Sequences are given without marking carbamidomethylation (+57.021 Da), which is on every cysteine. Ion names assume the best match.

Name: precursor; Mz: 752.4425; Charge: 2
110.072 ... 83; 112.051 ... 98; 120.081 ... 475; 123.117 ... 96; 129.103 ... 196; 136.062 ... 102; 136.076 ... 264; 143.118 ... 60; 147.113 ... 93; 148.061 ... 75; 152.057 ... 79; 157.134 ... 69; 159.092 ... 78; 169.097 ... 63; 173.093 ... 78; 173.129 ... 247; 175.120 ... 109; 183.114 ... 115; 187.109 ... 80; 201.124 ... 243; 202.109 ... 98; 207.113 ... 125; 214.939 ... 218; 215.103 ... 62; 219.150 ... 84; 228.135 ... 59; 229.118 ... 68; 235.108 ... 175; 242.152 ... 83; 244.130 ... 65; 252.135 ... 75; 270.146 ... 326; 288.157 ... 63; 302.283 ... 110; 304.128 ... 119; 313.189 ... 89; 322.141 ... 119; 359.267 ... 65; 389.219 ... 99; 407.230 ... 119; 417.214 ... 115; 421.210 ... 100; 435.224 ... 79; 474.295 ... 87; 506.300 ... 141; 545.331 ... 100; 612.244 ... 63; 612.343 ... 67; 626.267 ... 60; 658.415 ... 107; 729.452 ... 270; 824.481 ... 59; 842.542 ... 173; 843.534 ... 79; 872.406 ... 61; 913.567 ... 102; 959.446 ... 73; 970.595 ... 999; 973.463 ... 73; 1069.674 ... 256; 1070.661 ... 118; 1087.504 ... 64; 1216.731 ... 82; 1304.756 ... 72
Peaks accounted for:
m/z 147.113: y1+
m/z 359.267: y3+
m/z 474.295: y4+
m/z 545.331: y5+
m/z 658.415: y6+
m/z 729.452: y7+
m/z 842.542: y8+
m/z 913.567: y9+
m/z 970.595: y10+
m/z 1069.674: y11+
m/z 1216.731: y12+
m/z 201.124: b2+
m/z 288.157: b3+
m/z 435.224: b4+
m/z 129.103: y1-H2O+
m/z 183.114: b2-H2O+
m/z 270.146: b3-H2O+
m/z 417.214: b4-H2O+
m/z 173.129: a2+
m/z 407.230: a4+
m/z 207.113: internal SF-CO
m/z 228.135: internal VGA
m/z 229.118: internal DL
m/z 235.108: internal SF
m/z 242.152: internal GAI
m/z 304.128: internal SSF-H2O
m/z 313.189: internal GAIA
m/z 322.141: internal SSF
m/z 421.210: internal SSFV
m/z 120.081: immonium F
Rank 1: LSSFVGAIAIADLVK 99%
Mods: none; Error: -0.3 ppm; Explained intensity: 63%; Protein match: CCT-beta (Esi_0023_0162, D8LJ06); Residues: 21-35; Protein's organism: Ectocarpus siliculosus; Residues whose order the peaks leave open: L1-S2, L13-V14

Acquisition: The sample was prepared from Ectocarpus siliculosus. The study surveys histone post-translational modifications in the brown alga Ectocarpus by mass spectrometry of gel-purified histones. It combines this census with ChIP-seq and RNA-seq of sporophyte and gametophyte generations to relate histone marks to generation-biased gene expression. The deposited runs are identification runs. The sample: strain: Ec32; material: histones from isolated nuclei; extract: acid-extracted histones, SDS-PAGE gel band, protease digest. The peptides come from proteins digested with trypsin. Fragmentation was carried out by HCD, with Q Exactive HF-X as the instrument.